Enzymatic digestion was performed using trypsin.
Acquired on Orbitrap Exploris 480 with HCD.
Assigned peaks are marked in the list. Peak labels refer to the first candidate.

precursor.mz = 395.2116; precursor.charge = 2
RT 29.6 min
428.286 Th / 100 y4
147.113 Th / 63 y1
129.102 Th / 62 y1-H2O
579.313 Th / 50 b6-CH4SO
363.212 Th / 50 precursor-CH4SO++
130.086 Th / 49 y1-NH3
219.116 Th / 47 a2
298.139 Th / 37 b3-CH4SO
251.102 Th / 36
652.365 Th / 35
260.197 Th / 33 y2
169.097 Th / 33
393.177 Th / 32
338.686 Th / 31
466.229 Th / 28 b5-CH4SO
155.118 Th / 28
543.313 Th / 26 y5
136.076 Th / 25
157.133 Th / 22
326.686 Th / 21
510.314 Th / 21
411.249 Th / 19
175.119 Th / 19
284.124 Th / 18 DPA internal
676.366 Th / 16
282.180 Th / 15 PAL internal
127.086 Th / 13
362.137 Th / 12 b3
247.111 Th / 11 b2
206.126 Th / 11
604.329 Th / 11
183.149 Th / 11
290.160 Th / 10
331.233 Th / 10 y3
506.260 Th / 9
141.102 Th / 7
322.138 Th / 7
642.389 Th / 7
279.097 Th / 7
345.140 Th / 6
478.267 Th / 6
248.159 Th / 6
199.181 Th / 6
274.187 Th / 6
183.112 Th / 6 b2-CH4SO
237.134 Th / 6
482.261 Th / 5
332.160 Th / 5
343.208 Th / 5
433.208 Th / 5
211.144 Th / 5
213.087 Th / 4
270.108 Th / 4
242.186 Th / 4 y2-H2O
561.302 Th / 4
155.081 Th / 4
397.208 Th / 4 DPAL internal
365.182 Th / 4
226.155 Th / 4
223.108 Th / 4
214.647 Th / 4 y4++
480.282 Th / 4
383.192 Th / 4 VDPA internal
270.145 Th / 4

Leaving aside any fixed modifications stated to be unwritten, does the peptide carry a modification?
Yes: oxidation on M1.

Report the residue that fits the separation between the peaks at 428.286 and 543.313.
With a residue mass of 115.027, aspartate (D) matches the gap of 115.027.

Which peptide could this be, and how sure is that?
M[Oxidation]VDPALK, secure, 99%